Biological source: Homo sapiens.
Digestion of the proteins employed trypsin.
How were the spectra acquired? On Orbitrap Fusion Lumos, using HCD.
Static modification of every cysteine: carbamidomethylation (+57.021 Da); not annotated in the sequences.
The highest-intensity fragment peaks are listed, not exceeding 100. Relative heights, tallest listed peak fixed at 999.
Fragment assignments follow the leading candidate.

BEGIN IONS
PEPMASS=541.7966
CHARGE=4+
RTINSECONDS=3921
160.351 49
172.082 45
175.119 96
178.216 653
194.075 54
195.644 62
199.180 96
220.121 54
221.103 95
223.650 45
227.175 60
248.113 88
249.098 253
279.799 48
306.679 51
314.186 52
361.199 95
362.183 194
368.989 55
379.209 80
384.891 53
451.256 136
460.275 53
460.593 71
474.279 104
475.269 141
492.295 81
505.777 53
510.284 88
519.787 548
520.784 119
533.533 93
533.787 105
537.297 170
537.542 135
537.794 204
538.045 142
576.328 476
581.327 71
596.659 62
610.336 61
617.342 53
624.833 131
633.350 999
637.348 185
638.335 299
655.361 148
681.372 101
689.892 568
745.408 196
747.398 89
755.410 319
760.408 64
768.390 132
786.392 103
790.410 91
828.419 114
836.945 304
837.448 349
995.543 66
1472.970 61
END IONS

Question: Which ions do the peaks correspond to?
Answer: 175.119: y(1)+ +R; 745.408: y(6)+; 451.256: y(7)++ +R; 519.787: y(8)++ +H; 576.328: y(9)++ +L; 633.350: y(10)++ +N; 689.892: y(11)++ +L; 755.410: y(12)++ +M; 836.945: y(13)++ +Y; 379.209: b(3)+ +QHL; 492.295: b(4)+ +I; 655.361: b(5)+ +Y; 786.392: b(6)+ +M; 624.833: y(10)-NH3++; 681.372: y(11)-NH3++; 248.113: b(2)-H2O+; 249.098: b(2)-NH3+; 361.199: b(3)-H2O+; 362.183: b(3)-NH3+; 474.279: b(4)-H2O+; 475.269: b(4)-NH3+; 637.348: b(5)-H2O+; 638.335: b(5)-NH3+; 768.390: b(6)-H2O+; 537.297: precursor-H2O++++; 537.542: precursor-NH3++++; 199.180: int(LI-CO); 227.175: int(LI); 537.794: precursor-NH3++++ isotope; 538.045: precursor-NH3++++ 2nd isotope; 837.448: y(13)++ isotope

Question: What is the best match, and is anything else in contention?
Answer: QHLIYMLNLHRPTCIVR
Reliability: very strong, 99%
Next best: none

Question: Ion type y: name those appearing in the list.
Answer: y1, y6, y7, y8, y9, y10, y11, y12 and y13.